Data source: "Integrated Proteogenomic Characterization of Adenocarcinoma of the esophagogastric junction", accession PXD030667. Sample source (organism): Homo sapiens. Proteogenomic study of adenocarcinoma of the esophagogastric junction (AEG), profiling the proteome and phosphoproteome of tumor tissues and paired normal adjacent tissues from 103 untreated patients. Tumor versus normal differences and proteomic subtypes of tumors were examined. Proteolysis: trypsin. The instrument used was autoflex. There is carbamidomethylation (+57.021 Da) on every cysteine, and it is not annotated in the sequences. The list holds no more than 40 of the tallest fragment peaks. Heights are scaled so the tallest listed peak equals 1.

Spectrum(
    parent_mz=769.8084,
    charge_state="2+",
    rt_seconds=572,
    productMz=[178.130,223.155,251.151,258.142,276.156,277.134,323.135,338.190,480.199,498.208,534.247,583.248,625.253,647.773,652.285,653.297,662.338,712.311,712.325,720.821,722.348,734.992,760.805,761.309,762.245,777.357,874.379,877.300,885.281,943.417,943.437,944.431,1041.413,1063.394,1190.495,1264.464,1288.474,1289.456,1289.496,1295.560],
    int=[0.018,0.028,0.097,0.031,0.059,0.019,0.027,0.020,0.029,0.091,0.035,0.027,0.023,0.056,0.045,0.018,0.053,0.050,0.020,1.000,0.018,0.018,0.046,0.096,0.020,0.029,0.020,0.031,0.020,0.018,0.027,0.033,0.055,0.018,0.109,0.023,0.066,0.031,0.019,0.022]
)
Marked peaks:
a2	223.155
b2	251.151
y2-18	258.142
y2	276.156
b4-18	480.199
b4	498.208
y4	534.247
b10-98^2+	583.248
b11-98^2+	647.773
y11-98^2+	652.285
y5	662.338
p-98^2+	720.821
p-18^2+	760.805
p-17^2+	761.309
y6	777.357
b7	877.300
y8-98	943.437
y8	1041.413
y10-98	1190.495
y10	1288.474
Sequences that fit: {"HISCPS(ph)DKEEEK": "99%"}
Modified residues: phosphorylation on S6; Elemental formula: C59H96N17O27PS; Calculated monoisotopic mass: 1537.6120 Da; From protein: R3H domain-containing protein 2 (R3HDM2, Q9Y2K5); Position in protein: 104-115; Organism: Homo sapiens; Termini: one end was not made by the enzyme